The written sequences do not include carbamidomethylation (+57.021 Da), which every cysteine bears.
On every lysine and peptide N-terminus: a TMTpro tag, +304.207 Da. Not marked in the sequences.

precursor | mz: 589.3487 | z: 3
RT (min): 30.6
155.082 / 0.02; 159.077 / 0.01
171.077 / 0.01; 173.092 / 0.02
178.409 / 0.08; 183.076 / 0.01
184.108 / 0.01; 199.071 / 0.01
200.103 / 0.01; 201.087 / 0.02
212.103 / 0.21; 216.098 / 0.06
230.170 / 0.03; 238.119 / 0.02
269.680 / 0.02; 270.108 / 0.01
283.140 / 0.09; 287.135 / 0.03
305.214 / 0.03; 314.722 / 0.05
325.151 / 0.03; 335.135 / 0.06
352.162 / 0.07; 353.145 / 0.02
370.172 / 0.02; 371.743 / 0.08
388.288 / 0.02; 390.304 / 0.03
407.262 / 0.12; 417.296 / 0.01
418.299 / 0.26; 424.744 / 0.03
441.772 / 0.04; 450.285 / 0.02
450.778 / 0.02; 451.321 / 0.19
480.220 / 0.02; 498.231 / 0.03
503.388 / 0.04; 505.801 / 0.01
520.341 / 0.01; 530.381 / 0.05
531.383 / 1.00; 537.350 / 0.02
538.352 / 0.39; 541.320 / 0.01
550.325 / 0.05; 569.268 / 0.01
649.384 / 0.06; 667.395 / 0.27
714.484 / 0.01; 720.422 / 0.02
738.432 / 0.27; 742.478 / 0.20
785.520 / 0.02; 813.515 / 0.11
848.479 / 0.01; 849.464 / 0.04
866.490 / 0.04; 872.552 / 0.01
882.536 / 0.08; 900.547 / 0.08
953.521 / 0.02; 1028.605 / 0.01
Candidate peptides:
1) LIPNASQAESK (99%)
Molecular formula: C65[13C]14H134N16[15N]4O24
Calculated monoisotopic mass: 1765.0231 Da
Intensity explained: 81%
Backbone bonds with an ion: 9 of 10
Protein: 14-3-3 protein zeta/delta (YWHAZ, P63104)
Taxon: Homo sapiens
Peak labels: 159.077 is internal AS, 173.092 is internal AE-CO, 183.076 is internal AE-H2O, 184.108 is internal PN-CO, 200.103 is internal QA, 201.087 is internal AE, 212.103 is internal PN, 216.098 is internal SQ, 269.680 is y2++, 283.140 is internal PNA, 287.135 is internal ASQ, 305.214 is intact tag, 370.172 is internal PNAS, 390.304 is a1, 418.299 is b1, 424.744 is y5-H2O++, 451.321 is y1, 498.231 is internal PNASQ, 503.388 is a2, 520.341 is y2-H2O, 531.383 is b2, 538.352 is y2, 569.268 is internal PNASQA, 649.384 is y3-H2O, 667.395 is y3, 714.484 is a4, 720.422 is y4-H2O, 738.432 is y4, 742.478 is b4, 785.520 is a5, 813.515 is b5, 848.479 is y5-H2O, 849.464 is y5-NH3, 866.490 is y5, 872.552 is a6, 882.536 is b6-H2O, 900.547 is b6, 953.521 is y6, 1028.605 is b7

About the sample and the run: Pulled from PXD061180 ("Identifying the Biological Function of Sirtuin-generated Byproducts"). The biological source of the sample is Homo sapiens. The sample: strain: HCT116; material: cell lysate; extract: soluble fraction after 48-58 °C heat gradient; multiplexed treatments: water control, O-acetyl-ADP-ribose, ADP-ribose, nicotinamide, NAD, AMP (1 mM each). Proteins were subjected to digestion with trypsin. MS/MS on Orbitrap Fusion Lumos, fragmentation by HCD.